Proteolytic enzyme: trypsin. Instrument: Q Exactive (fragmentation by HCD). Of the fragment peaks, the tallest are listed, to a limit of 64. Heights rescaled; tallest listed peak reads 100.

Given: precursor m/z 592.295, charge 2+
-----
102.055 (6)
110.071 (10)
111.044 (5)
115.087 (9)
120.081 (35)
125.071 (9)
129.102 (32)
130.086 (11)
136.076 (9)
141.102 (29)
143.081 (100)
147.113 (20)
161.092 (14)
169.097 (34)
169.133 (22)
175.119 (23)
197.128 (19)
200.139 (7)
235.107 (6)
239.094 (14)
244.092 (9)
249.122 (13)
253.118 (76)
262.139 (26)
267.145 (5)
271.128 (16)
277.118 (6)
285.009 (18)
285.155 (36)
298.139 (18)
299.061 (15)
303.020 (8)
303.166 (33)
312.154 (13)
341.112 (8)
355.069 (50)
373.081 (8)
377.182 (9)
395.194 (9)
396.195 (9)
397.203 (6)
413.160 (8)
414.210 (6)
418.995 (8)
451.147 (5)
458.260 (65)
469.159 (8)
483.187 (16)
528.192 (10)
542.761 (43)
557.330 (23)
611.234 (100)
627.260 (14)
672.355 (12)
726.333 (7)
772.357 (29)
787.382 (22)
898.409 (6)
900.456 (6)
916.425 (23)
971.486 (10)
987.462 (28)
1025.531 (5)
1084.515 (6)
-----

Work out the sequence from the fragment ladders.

The precursor's neutral mass is 1182.575 Da, given m/z 592.295 and charge 2+.

Starting from water plus a proton (19.018), the y series reads from the C-terminus:
y1 147.113: +128.095 = K
y2 262.139: +115.026 = D
y4 458.260: +196.121 = a gap (could be P + V, in either order)
y5 557.330: +99.070 = V
y6 672.355: +115.025 = D
y7 787.382: +115.027 = perhaps D
y8 916.425: +129.043 = E
y9 987.462: +71.037 = A
y10 1084.515: +97.053 = P
Intact peptide (MH+) less the final y ion: 99.07 = V

b fragments, read from the N-terminus, starting with one proton (1.007):
b2 197.128: +196.121 = a gap (could be P + V, in either order)
b4 397.203: +200.075 = a gap (could be A + E, or C + P, in either order)
b6 627.260: +230.057 = perhaps D + D
b7 726.333: +99.073 = V

From these steps alone: VPAE[115.027]DV[196.121]DK.

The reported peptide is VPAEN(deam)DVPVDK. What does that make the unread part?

Gap 115.027 -> N(deam) (115.027)
Gap 196.121 -> PV (196.121)
Whole peptide: calculated 1182.577 Da, measured 1182.575.

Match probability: 0.99
Fragment annotation: 147.113: y1; 262.139: y2; 458.260: y4; 557.330: y5; 672.355: y6; 787.382: y7; 916.425: y8; 987.462: y9; 1084.515: y10; 542.761: y10(2+); 197.128: b2; 397.203: b4; 627.260: b6; 726.333: b7; 129.102: y1-H2O; 130.086: y1-NH3; 898.409: y8-H2O; 169.133: a2; 298.139: int PAE; 312.154: int DVP; 528.192: int PAEN(deam)D; 102.055: immonium E